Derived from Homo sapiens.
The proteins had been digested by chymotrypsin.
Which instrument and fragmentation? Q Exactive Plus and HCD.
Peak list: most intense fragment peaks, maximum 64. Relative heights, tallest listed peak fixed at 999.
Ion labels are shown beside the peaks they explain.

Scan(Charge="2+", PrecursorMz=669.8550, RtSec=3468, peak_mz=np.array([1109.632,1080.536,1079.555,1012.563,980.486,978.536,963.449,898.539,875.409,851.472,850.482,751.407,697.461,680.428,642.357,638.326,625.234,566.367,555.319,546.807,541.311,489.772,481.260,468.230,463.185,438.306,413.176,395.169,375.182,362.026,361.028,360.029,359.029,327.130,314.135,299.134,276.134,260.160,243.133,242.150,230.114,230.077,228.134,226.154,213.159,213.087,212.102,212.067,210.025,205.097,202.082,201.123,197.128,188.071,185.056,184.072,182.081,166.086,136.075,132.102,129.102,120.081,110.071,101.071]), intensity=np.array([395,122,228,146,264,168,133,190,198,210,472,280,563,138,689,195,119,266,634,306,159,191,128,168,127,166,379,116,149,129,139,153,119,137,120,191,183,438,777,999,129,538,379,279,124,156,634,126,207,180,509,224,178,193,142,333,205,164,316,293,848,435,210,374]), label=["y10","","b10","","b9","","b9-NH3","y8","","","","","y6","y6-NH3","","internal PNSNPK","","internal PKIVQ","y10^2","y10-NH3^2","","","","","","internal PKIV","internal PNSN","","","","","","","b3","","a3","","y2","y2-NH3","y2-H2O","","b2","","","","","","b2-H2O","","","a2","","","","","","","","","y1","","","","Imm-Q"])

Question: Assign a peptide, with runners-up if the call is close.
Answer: NDPNSNPKIVQL
Confidence in the match: 0.99

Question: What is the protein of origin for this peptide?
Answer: Electrogenic aspartate/glutamate antiporter SLC25A12, mitochondrial (SLC25A12, O75746), residues 48 to 59.

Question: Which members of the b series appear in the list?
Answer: b2, b3, b9 and b10.

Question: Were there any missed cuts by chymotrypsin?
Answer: It has none.